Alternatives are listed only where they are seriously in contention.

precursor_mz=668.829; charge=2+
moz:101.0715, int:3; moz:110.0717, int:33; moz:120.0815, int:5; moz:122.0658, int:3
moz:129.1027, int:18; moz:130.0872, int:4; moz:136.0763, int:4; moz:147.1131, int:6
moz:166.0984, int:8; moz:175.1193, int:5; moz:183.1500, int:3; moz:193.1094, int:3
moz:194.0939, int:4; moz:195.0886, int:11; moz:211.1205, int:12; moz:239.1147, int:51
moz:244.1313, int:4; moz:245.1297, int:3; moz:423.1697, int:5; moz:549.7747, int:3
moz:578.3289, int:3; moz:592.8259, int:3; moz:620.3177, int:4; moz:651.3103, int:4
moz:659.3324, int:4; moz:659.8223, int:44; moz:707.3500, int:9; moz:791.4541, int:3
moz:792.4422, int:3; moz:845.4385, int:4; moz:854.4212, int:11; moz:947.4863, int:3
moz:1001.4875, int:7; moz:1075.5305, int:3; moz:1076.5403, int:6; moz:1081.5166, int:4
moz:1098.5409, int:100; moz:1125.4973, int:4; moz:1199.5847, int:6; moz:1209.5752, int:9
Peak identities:
244.1313: y2
620.3177: y5
707.3500: y6
854.4212: y7
1001.4875: y8
1098.5409: y9
549.7747: y9++
1199.5847: y10
239.1147: b2
1081.5166: y9-NH3
211.1205: a2
659.8223: precursor-H2O++
245.1297: internal PF
101.0715: Imm-Q
110.0717: Imm-H
120.0815: Imm-F
136.0763: Imm-Y
Interpretation: HTPFFSGYRPQ
Probability correct: 99%
Also possible: none found
PTMs: none
Elemental formula: C63H85N17O16
Bonds covered: 7 of 10
Species: Nitratidesulfovibrio vulgaris
Termini: one end was not made by the enzyme

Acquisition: The study's record names Nitratidesulfovibrio vulgaris str. Hildenborough and Methanococcus maripaludis S2. Recorded for this sample: material: whole cells; medium: CCMA medium, anaerobic, 37 °C; time: stationary phase. Digested with trypsin. MS2 spectra: HCD, acquired on Orbitrap Exploris 480.